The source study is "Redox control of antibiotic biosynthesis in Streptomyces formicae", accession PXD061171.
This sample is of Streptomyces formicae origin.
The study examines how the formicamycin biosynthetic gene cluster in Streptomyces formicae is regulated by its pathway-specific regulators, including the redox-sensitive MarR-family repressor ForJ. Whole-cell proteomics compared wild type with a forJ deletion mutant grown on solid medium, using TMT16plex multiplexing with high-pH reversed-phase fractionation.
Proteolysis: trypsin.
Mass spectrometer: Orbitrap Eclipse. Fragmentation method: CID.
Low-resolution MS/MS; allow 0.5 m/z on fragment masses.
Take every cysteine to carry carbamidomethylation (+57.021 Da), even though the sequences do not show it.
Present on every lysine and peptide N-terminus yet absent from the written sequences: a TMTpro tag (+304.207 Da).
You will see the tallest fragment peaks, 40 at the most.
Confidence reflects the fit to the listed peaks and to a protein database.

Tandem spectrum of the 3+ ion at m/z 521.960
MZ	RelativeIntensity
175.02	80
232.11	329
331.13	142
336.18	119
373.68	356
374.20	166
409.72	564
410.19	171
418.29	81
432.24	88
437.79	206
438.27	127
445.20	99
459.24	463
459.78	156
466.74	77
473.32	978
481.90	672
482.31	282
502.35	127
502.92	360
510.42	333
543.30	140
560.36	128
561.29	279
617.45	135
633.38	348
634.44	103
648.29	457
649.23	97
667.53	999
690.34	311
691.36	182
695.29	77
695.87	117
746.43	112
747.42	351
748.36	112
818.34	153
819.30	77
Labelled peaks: {"175.02": "y1 +R", "331.13": "y3 +GV", "432.24": "y4 +T", "561.29": "y5 +E", "690.34": "y6 +E", "818.34": "y7 +Q", "409.72": "y7^2", "466.74": "y8^2 +L", "418.29": "b1 +I", "633.38": "b3 +SQ", "746.43": "b4 +L", "437.79": "b5^2 +Q", "502.35": "b6^2 +E", "617.45": "b8^2 +ET", "695.87": "b10^2 +GV", "543.30": "y5-H2O", "634.44": "b3 isotope", "691.36": "y6 isotope", "819.30": "y7 isotope"}
Plausible peptides:
#1 ISQLQEETGVR (prob. 0.99)
Modifications: only the fixed ones
Calculated monoisotopic mass: 1562.8589 Da
Intensity explained: 33%
Backbone bonds with an ion: 8 of 10
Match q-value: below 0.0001
Neutral mass: 1562.858 Da